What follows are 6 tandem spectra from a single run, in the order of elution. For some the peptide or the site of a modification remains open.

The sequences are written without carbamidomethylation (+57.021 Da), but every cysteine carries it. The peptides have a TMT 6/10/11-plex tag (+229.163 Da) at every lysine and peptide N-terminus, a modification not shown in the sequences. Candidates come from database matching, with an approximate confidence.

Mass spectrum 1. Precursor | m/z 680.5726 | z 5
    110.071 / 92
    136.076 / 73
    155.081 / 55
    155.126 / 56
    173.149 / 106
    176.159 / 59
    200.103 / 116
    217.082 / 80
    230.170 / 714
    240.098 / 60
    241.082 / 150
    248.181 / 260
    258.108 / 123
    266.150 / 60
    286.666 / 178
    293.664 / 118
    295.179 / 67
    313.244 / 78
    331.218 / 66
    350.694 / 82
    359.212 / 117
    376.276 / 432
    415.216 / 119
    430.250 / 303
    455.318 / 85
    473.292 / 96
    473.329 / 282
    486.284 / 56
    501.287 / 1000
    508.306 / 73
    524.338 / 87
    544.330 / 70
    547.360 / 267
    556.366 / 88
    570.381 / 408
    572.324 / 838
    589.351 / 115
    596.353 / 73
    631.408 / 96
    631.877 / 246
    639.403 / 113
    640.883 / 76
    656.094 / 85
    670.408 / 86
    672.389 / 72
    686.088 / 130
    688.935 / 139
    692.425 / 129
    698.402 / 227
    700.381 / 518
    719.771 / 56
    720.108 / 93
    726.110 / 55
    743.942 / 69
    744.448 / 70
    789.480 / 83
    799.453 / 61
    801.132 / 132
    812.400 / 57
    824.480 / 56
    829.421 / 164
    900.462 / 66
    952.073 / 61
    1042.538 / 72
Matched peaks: 155.08 -> internal-PG | 200.10 -> internal-AQ | 217.08 -> internal-DT | 230.17 -> cleaved tag | 240.10 -> internal-QE-H2O | 258.11 -> internal-QE | 266.15 -> internal-PPA | 331.22 -> a(1) | 359.21 -> b(1) | 376.28 -> y(1) | 430.25 -> b(2) | 455.32 -> y(2)-H2O | 473.29 -> a(3) | 473.33 -> y(2) | 486.28 -> y(9)+++ | 501.29 -> b(3) | 544.33 -> a(4) | 547.36 -> y(6)-H3PO4++ | 570.38 -> y(3) | 572.32 -> b(4) | 596.35 -> y(6)++ | 631.41 -> y(8)-H3PO4++ | 639.40 -> y(4)-H3PO4 | 672.39 -> a(5) | 698.40 -> internal-PGKGE | 700.38 -> b(5) | 744.45 -> y(10)-H3PO4++ | 812.40 -> b(6)-NH3 | 829.42 -> b(6) | 900.46 -> b(7)
Leading candidate: EAAAQEAGADTPGKGEPPAPKS(ph)PPK selected as M+1
P(correct): 90%
Other contenders: EAAAQEAGADT(ph)PGKGEPPAPKSPPK selected as M+1 (5%)
The site of the modification is ambiguous.
Intensity explained: 66%
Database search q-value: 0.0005
Measured neutral mass: 3397.827 Da (M+1 peak)
Order taken from the database: G8-E16, P17-A19, P20-S22

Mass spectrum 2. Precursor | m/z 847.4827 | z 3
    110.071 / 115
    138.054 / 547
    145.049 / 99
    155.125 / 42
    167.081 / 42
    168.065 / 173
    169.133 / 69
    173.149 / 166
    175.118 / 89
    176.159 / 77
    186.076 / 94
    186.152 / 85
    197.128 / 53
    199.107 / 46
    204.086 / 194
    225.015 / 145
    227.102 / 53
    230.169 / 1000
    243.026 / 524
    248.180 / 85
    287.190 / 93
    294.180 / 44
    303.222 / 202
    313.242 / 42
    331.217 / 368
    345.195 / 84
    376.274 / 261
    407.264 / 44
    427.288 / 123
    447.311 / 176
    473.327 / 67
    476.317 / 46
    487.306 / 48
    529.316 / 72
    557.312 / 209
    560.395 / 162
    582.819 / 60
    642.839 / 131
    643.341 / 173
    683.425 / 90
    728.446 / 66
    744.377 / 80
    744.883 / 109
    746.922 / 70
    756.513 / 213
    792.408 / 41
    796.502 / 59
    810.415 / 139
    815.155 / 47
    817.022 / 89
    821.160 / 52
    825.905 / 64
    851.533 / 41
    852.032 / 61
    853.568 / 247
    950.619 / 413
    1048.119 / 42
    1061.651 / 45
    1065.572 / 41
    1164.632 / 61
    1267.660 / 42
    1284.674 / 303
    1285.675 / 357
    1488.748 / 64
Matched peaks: 230.17 -> cleaved tag | 294.18 -> internal-PPV | 303.22 -> a(1) | 331.22 -> b(1) | 376.27 -> y(1) | 407.26 -> internal-PPVL | 427.29 -> y(6)++ | 447.31 -> y(2) | 529.32 -> a(3) | 557.31 -> b(3) | 560.40 -> y(3) | 683.43 -> internal-PVKE | 746.92 -> b(10)-H3PO4++ | 756.51 -> y(5) | 810.42 -> b(6)-H3PO4 | 817.02 -> y(11)++ | 851.53 -> y(12)-H3PO4++ | 852.03 -> y(12)-H3PO4++ 13C | 853.57 -> y(6) | 950.62 -> y(7) | 1061.65 -> y(8)-H2O
Leading candidate: TPEPSS(ph)PVKEPPPVLAK
P(correct): 95%
Other contenders: TPEPS(ph)SPVKEPPPVLAK (5%)
The site of the modification is ambiguous.
Mass error: -0.3 ppm
Intensity explained: 46%
Measured neutral mass: 2539.426 Da
Order taken from the database: P2-E3, P4-S6, P7-E10, P13-V14

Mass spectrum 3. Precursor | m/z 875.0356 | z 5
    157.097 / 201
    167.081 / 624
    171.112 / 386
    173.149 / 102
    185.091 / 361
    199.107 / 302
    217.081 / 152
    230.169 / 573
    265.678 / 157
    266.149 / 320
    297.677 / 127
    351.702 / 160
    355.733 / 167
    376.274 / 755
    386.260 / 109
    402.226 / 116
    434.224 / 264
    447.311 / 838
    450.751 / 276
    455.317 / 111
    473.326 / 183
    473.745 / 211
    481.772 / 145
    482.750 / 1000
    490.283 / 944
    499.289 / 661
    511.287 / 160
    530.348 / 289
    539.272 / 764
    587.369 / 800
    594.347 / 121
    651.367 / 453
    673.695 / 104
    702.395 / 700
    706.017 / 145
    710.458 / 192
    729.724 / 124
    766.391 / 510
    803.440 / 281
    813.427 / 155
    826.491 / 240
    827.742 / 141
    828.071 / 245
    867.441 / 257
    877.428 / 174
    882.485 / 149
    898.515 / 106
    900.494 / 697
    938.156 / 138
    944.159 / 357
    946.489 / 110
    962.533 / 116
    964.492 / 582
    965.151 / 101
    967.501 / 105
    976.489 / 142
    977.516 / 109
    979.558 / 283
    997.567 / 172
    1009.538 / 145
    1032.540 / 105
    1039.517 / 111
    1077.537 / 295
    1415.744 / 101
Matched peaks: 157.10 -> internal-SP-CO | 167.08 -> internal-SP-H2O | 171.11 -> internal-PT-CO | 185.09 -> internal-SP | 199.11 -> internal-PT | 217.08 -> internal-TN(deam) | 230.17 -> cleaved tag | 265.68 -> y(3)-CH4SO++ | 297.68 -> y(3)++ | 355.73 -> b(4)-H3PO4++ | 376.27 -> y(1) | 402.23 -> y(6)-CH4SO++ | 434.22 -> y(6)++ | 447.31 -> y(2) | 450.75 -> y(7)-CH4SO++ | 455.32 -> internal-PK | 473.75 -> y(7)-H2O++ | 482.75 -> y(7)++ | 490.28 -> b(7)-H3PO4++ | 511.29 -> b(9)+++ | 530.35 -> y(3)-CH4SO | 539.27 -> b(7)++ | 587.37 -> y(4)-CH4SO | 594.35 -> y(3) | 651.37 -> y(4) | 702.40 -> y(5)-CH4SO | 710.46 -> b(4)-H3PO4 | 766.39 -> y(5) | 803.44 -> y(6)-CH4SO | 867.44 -> y(6) | 900.49 -> y(7)-CH4SO | 946.49 -> y(7)-H2O | 964.49 -> y(7) | 979.56 -> b(7)-H3PO4 | 1077.54 -> b(7)
Leading candidate: RRVS(ph)GPDPKPGSNCSPAQSVLS(ph)EVPSVPTN(deam)GM(ox)AK
P(correct): 90%
Mass error: +0.1 ppm
Intensity explained: 74%
Measured neutral mass: 4370.142 Da
Order taken from the database: R1-D7, P8-K9, P10-V27

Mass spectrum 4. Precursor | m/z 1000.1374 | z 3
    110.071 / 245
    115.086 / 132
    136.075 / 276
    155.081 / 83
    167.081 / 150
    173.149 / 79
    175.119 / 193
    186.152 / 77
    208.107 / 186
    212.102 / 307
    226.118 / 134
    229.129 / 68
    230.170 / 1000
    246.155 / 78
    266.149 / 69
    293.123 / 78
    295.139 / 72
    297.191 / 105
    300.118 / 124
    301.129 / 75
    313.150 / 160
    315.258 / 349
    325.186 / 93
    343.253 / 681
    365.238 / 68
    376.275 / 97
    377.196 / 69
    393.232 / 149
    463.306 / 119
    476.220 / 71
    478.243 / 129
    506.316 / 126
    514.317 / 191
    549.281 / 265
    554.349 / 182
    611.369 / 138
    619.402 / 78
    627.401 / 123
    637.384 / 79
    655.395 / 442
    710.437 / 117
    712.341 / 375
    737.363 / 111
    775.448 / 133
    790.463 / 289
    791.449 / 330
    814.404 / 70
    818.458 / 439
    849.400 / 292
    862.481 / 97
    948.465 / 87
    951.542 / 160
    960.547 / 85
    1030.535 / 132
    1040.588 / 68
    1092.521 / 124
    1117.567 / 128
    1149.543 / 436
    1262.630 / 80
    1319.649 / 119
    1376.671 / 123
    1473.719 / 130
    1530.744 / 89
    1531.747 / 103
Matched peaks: 110.07 -> imm(H) | 136.08 -> imm(Y) | 155.08 -> internal-PG | 175.12 -> y(1) | 212.10 -> internal-PN | 229.13 -> y(2)-NH3 | 230.17 -> cleaved tag | 246.16 -> y(2) | 295.14 -> internal-PNT-H2O | 301.13 -> internal-HY | 313.15 -> internal-PNT | 315.26 -> a(1) | 325.19 -> internal-PGGL | 343.25 -> b(1) | 377.20 -> y(3) | 478.24 -> y(4) | 549.28 -> y(5) | 554.35 -> b(3) | 627.40 -> a(4) | 637.38 -> b(4)-H2O | 655.40 -> b(4) | 712.34 -> y(6) | 737.36 -> y(15)++ | 790.46 -> a(5) | 814.40 -> y(17)++ | 818.46 -> b(5) | 849.40 -> y(7) | 948.47 -> y(8) | 1030.54 -> b(7) | 1092.52 -> y(10) | 1149.54 -> y(11) | 1262.63 -> y(12) | 1319.65 -> y(13) | 1376.67 -> y(14) | 1473.72 -> y(15) | 1530.74 -> y(16) | 1531.75 -> y(16) 13C
Leading candidate: LPNTYPN(deam)S(ph)SSPGPGGLGGSVHYATMAR
P(correct): 70%
Other contenders: LPNTYPNSSS(ph)PGPGGLGGSVHYATMAR selected as M+1 (5%); LPNTYPNS(ph)SSPGPGGLGGSVHYATMAR selected as M+1 (5%); other (20%)
Measured neutral mass: 2997.390 Da

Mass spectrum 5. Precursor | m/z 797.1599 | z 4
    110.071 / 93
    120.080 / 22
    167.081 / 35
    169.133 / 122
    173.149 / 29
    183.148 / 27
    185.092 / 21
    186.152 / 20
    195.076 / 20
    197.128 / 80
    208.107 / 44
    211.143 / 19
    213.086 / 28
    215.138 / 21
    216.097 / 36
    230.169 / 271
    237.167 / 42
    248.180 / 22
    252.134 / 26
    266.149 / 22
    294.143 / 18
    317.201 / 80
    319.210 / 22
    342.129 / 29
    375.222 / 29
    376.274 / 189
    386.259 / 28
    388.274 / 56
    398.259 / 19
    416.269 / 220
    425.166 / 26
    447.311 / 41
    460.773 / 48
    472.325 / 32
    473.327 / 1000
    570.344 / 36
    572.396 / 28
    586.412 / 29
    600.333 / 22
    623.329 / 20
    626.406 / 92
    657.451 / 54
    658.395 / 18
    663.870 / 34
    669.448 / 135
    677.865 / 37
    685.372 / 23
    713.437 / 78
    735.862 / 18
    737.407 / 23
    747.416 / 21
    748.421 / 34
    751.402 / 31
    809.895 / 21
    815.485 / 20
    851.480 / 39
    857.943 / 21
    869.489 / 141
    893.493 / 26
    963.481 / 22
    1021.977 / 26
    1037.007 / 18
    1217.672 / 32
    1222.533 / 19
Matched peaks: 110.07 -> imm(H) | 120.08 -> imm(F) | 169.13 -> internal-VP-CO | 183.15 -> internal-PL-CO | 185.09 -> internal-PD-CO | 197.13 -> internal-VP | 211.14 -> internal-PL | 213.09 -> internal-PD | 215.14 -> internal-IT | 216.10 -> internal-TN | 230.17 -> cleaved tag | 237.17 -> y(2)++ | 266.15 -> internal-PPA | 317.20 -> b(1) | 342.13 -> internal-PDE | 376.27 -> y(1) | 388.27 -> a(2) | 398.26 -> b(2)-H2O | 416.27 -> b(2) | 473.33 -> y(2) | 572.40 -> y(3) | 626.41 -> b(4) | 669.45 -> y(4) | 713.44 -> b(5) | 735.86 -> b(12)++ | 869.49 -> b(7)-H3PO4
Leading candidate: SVPLSSS(ph)PPATHFPDETEITNPVPK
P(correct): 65%
Other contenders: SVPLSS(ph)SPPATHFPDETEITNPVPK (15%); other (20%)
The site of the modification is ambiguous.
Measured neutral mass: 3184.610 Da

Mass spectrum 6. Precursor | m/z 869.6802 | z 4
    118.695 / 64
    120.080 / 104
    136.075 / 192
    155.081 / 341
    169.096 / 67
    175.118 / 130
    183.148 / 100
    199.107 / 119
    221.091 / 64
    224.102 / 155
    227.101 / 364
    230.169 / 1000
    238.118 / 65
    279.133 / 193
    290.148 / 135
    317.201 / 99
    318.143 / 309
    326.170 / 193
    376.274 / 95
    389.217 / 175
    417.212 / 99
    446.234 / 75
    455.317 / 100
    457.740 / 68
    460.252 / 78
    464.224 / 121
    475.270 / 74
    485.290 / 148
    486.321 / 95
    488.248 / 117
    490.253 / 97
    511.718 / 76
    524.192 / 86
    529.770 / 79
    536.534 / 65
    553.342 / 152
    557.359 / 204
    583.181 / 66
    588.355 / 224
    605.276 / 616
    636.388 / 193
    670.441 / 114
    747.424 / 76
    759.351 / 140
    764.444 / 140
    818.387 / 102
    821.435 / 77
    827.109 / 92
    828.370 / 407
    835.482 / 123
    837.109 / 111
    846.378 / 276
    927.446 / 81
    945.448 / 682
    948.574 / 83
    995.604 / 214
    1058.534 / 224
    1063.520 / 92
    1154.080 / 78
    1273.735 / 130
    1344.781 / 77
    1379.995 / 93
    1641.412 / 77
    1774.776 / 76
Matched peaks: 136.08 -> imm(Y) | 230.17 -> cleaved tag | 279.13 -> y(2) | 318.14 -> internal-PGY | 326.17 -> internal-PEV | 417.21 -> internal-PGYV | 488.25 -> internal-PGYVA | 490.25 -> b(2) | 557.36 -> internal-AQK | 605.28 -> b(3) | 636.39 -> y(3) | 670.44 -> internal-LAQK | 747.42 -> y(4)-NH3 | 759.35 -> b(5) | 764.44 -> y(4) | 818.39 -> a(6) | 828.37 -> b(6)-H2O | 835.48 -> y(5) | 846.38 -> b(6) | 927.45 -> b(7)-H2O | 945.45 -> b(7) | 948.57 -> y(6) | 1058.53 -> b(8) | 1273.74 -> y(9) | 1344.78 -> y(10)
Leading candidate: MEDPGSVLSTACGT(ph)PGYVAPEVLAQKPY
P(correct): 40%
Other contenders: MEDPGSVLSTACGTPGY(ph)VAPEVLAQKPY (20%); MEDPGSVLS(ph)TACGTPGYVAPEVLAQKPY (15%); MEDPGSVLST(ph)ACGTPGYVAPEVLAQKPY (15%)
The site of the modification is ambiguous.
Measured neutral mass: 3474.692 Da

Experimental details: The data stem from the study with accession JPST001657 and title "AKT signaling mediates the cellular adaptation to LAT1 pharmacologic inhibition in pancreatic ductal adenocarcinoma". The sample analysed here came from Homo sapiens. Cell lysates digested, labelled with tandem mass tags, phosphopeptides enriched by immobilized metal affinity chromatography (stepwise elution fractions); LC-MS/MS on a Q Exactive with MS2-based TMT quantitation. Proteins were proteolysed with trypsin. For these measurements the instrument was Q Exactive.